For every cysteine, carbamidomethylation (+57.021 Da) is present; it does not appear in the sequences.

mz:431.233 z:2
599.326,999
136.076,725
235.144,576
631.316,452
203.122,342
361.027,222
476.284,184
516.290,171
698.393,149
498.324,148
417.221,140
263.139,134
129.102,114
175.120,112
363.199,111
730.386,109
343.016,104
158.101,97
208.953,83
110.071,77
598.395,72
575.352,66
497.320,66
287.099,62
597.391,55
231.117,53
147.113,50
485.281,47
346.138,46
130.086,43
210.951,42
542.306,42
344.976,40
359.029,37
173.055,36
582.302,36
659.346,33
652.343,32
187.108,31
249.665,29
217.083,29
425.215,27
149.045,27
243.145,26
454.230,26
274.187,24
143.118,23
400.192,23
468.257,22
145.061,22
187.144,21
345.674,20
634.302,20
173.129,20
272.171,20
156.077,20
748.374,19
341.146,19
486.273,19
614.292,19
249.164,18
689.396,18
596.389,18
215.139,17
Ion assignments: immonium Y at 136.08; y1 at 175.12; a2 at 235.14; y4^2+ at 243.15; b2 at 263.14; y2 at 274.19; y4-NH3 at 468.26; y4 at 485.28; y5 at 542.31; y6-NH3 at 582.30; y6 at 599.33; y7 at 698.39
Top candidate: YVGGPNVR
Conf.: 99%
Other possibilities: none close
Mods: none
Formula: C38H60N12O11
Calculated monoisotopic mass: 860.4505 Da
Explained intensity: 45%
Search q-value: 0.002
Protein match: 3-hydroxyanthranilate 3,4-dioxygenase (haao, Q5U3F8)
Position in protein: 39-46
Observed mass: 860.451 Da
Specificity: one end was not made by the enzyme
Residues whose order the peaks leave open: P5-N6

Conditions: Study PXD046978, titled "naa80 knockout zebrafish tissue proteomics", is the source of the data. The sample under study is from Danio rerio. Conditions of this sample: material: gut; genotype: wild type. Proteolysis was carried out with trypsin. Acquisition: HCD on Orbitrap Exploris 480.